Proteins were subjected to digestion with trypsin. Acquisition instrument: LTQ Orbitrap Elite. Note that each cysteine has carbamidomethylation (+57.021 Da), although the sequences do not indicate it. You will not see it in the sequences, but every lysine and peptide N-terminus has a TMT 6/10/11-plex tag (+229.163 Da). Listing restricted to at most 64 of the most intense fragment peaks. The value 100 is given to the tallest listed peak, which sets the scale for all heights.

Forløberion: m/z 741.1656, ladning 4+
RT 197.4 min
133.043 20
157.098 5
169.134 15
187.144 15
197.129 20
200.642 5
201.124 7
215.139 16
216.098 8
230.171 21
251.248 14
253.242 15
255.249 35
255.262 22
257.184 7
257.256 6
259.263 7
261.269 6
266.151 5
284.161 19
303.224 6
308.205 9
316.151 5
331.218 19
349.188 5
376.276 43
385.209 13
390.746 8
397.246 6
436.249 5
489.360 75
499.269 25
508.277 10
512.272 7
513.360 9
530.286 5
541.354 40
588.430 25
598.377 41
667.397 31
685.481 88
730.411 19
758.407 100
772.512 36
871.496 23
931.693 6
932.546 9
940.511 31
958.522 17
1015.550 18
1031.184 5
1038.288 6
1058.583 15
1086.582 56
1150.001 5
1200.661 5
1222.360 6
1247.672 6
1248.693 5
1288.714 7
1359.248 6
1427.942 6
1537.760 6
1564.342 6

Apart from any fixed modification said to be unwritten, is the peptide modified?
Nope.

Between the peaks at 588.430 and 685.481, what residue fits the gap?
Delta = 97.051; match: proline (P) (residue mass 97.053).

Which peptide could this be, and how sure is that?
TPIGCLSGALSTLTLSDLCSPVIK
Reliability: 99%
Lower-ranked matches: none found

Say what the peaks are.
376.276 [y(1)] | 489.360 [y(2)] | 588.430 [y(3)] | 685.481 [y(4)] | 772.512 [y(5)] | 932.546 [y(6)] | 331.218 [b(1)] | 541.354 [b(3)] | 598.377 [b(4)] | 758.407 [b(5)] | 871.496 [b(6)] | 958.522 [b(7)] | 1015.550 [b(8)] | 1086.582 [b(9)] | 940.511 [b(7)-H2O] | 303.224 [a(1)] | 513.360 [a(3)] | 730.411 [a(5)] | 1058.583 [a(9)] | 169.134 [internal PV-CO] | 187.144 [internal TL-CO] | 197.129 [internal PV] | 201.124 [internal LS] | 215.139 [internal TL] | 216.098 [internal SGA] | 266.151 [internal SPV-H2O] | 284.161 [internal SPV] | 316.151 [internal LSD] | 397.246 [internal SPVI] | 133.043 [immonium C(cam)] | 230.171 [whole tag]

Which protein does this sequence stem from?
Acetyl-CoA acetyltransferase 2 (A0A3Q2DLV3), residues 14 to 37 (shared; other genes: 2).